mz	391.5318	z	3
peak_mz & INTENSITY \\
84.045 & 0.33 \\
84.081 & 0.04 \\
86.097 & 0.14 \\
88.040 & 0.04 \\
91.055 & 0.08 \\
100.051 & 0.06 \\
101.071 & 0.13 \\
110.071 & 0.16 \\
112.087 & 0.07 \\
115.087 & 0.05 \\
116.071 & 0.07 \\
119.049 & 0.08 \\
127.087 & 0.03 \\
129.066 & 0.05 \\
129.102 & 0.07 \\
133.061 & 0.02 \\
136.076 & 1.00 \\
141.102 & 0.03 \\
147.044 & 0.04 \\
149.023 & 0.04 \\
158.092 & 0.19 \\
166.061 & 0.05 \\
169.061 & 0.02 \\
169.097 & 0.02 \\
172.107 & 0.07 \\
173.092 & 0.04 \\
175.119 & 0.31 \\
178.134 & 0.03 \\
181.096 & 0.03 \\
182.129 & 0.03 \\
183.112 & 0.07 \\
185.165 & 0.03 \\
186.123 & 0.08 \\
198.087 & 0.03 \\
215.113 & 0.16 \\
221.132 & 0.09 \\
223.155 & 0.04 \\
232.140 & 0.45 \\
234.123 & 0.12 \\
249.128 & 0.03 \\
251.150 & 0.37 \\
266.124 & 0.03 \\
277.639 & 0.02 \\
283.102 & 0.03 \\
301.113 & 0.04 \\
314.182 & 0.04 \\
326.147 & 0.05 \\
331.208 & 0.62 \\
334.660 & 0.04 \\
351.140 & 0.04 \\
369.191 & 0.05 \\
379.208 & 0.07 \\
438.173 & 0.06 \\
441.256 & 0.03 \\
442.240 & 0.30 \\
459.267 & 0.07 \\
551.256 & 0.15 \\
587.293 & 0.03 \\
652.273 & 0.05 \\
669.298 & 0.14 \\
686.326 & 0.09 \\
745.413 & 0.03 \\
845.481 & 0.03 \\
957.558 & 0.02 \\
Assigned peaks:
175.119: y1 +R
232.140: y2 +G
331.208: y3 +V
459.267: y4 +Q
251.150: b2 +LH
379.208: b3 +Q
551.256: b5 +GD
158.092: y1-NH3
215.113: y2-NH3
314.182: y3-NH3
441.256: y4-H2O
442.240: y4-NH3
223.155: a2
266.124: internal HQ
301.113: internal QGD
438.173: internal HQGD
84.045: immonium Q-NH3
86.097: immonium L/I
88.040: immonium D
101.071: immonium Q
110.071: immonium H
112.087: immonium R-NH3
136.076: immonium Y
Top hit: LHQGDYQVGR
Certainty: 0.99
Mods: none
Theoretical neutral mass: 1171.5734 Da
Precursor mass error: +0.1 ppm
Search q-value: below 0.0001
Protein: Oligopeptide-binding protein oppA (oppA, A0A0B6AJB9)
Species: Priestia megaterium
Stretches of unproven order: L1-H2, G4-D5

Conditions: Species: Priestia megaterium NBRC 15308 = ATCC 14581. Sample conditions: strain: NBRC 15308 (ATCC 14581). The sample was digested using trypsin. The data come from Q Exactive.